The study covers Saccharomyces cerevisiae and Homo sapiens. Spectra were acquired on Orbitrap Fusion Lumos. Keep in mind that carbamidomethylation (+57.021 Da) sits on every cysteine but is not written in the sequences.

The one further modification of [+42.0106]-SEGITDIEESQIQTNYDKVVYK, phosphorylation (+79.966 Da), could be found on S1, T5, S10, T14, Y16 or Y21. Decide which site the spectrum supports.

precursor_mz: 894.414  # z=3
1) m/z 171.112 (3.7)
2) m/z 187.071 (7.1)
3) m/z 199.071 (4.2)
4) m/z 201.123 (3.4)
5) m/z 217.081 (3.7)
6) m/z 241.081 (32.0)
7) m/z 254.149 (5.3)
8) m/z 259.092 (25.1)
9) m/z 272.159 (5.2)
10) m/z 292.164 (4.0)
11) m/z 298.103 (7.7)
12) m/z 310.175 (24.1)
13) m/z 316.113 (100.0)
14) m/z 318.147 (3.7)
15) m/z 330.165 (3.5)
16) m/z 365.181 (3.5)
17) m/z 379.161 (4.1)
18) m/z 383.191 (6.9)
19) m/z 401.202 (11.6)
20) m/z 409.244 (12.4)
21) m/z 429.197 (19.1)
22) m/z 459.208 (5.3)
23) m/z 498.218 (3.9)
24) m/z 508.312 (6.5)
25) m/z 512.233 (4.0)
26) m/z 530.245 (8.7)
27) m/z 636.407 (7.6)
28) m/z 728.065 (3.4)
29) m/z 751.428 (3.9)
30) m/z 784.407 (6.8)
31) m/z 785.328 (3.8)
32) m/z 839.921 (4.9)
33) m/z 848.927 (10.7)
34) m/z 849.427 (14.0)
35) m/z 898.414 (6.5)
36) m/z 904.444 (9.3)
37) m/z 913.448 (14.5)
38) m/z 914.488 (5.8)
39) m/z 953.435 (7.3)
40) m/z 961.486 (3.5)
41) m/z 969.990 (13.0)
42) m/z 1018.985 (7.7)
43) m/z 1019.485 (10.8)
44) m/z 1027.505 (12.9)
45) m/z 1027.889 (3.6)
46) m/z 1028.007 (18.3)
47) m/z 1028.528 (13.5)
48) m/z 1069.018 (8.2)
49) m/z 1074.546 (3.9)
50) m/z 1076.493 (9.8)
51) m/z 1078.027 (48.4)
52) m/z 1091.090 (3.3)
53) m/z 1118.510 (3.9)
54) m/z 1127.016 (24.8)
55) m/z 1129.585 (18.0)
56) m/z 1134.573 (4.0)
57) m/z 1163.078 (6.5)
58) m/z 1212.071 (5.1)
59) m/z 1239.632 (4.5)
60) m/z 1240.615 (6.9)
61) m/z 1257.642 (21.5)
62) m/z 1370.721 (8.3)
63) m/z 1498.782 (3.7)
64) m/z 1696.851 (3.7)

Ion evidence (y9 at 1129.585, y10 at 1257.642 and y11 at 1370.721) fits S10, not T14. It is S10, and not T5, that fits b5 at 530.245, y16^2+ at 1018.985 and y17^2+ at 1076.493. The fragment evidence, y9 at 1129.585, y10 at 1257.642 and y11 at 1370.721, agrees with S10 but not with Y16. The modification is assigned to S10: [+42.0106]-SEGITDIEES[+79.9663]QIQTNYDKVVYK.

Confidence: 0.99
Fragment matches:
171.112 int GI
187.071 int EG
199.071 int TD-H2O
217.081 int TD
241.081 b2-H2O
254.149 int GIT-H2O
259.092 b2
272.159 int GIT
292.164 y2-H2O
298.103 b3-H2O
310.175 y2
316.113 b3
330.165 int ITD
379.161 int TNY
401.202 a4
409.244 y3
429.197 b4
459.208 int TDIE
508.312 y4
512.233 b5-H2O
530.245 b5
636.407 y5
751.428 y6
784.407 y13-H3PO4^2+
848.927 y14-H3PO4^2+
849.427 y14-H3PO4^2+ iso1
913.448 y15-H3PO4^2+
914.488 y7
953.435 y15-H2O^2+
969.990 y16-H3PO4^2+
1018.985 y16^2+
1019.485 y16^2+ iso1
1027.505 y17-H3PO4^2+
1028.007 y17-H3PO4^2+ iso1
1076.493 y17^2+
1078.027 y18-H3PO4^2+
1118.510 y18-NH3^2+
1127.016 y18^2+
1129.585 y9
1134.573 y19-H3PO4^2+
1163.078 y20-H3PO4^2+
1212.071 y20^2+
1239.632 y10-H2O
1240.615 y10-NH3
1257.642 y10
1370.721 y11
1498.782 y12
1696.851 y14-H3PO4